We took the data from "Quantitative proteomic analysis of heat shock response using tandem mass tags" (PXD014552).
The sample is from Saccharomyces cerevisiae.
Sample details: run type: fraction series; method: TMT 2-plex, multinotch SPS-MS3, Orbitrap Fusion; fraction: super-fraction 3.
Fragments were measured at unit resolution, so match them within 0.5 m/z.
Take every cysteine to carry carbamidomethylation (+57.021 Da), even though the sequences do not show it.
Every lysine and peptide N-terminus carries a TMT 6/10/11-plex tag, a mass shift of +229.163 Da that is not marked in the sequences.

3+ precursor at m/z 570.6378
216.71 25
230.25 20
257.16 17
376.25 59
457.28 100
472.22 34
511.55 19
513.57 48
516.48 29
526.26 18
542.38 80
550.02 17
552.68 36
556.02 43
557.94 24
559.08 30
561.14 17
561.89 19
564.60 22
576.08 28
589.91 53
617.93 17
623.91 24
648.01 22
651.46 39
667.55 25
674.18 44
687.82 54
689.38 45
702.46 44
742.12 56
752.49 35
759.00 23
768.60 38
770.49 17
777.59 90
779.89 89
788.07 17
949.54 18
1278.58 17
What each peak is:
511.55  y8++
564.60  precursor-H2O+++
576.08  b2+
648.01  y10++
689.38  b3+
768.60  b10++
949.54  b5+
1278.58  b8+
Top candidate: WCLPYLTDTRR (confidence 0.99)
Modified residues: only the fixed ones | Matched intensity: 14% | From protein: Vacuolar morphogenesis protein 6 (VAM6, Q07468)